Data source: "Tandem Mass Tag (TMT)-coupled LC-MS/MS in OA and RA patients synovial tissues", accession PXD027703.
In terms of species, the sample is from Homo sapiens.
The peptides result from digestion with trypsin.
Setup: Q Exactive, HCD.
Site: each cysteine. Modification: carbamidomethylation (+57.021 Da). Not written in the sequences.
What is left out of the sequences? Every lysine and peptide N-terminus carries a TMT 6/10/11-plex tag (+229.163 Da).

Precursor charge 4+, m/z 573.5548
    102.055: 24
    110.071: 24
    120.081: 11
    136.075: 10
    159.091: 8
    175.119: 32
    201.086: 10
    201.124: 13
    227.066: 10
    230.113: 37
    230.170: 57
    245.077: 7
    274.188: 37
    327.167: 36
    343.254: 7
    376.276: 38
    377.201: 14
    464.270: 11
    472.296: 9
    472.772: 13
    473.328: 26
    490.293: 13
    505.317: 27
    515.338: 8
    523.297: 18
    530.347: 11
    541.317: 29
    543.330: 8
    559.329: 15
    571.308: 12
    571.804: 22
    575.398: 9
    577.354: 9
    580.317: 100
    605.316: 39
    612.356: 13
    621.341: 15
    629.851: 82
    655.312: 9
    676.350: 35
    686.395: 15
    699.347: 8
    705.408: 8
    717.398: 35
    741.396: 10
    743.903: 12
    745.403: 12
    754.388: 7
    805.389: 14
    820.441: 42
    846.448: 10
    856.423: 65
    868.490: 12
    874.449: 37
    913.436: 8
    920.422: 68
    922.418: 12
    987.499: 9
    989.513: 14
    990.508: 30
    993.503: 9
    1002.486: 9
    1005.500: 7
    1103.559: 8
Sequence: M[Oxidation]LDAEDIVNTARPDEK
Confidence in the match: confident
PTMs: oxidation on M1; Explained intensity: 58%; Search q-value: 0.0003; Source protein: Alpha-actinin-4 (ACTN4, O43707); Residues: 240-255; Protein's organism: Homo sapiens; Order not shown by the fragments: A11-R12, P13-D14
Interpreted peaks: 376.276 [y1 +K], 505.317 [y2 +E], 717.398 [y4 +PD], 472.772 [y6 2+ +AR], 523.297 [y7 2+ +T], 580.317 [y8 2+ +N], 629.851 [y9 2+ +V], 686.395 [y10 2+ +I], 743.903 [y11 2+ +D], 377.201 [b1 +M[Oxidation]], 490.293 [b2 +L], 605.316 [b3 +D], 676.350 [b4 +A], 805.389 [b5 +E], 920.422 [b6 +D], 571.308 [y8-H2O 2+], 571.804 [y8-NH3 2+], 621.341 [y9-NH3 2+], 541.317 [b3-CH4SO], 612.356 [b4-CH4SO], 741.396 [b5-CH4SO], 856.423 [b6-CH4SO], 201.086 [int(AE)], 227.066 [int(ED-H2O)], 245.077 [int(ED)], 102.055 [imm. E], 230.170 [cleaved tag]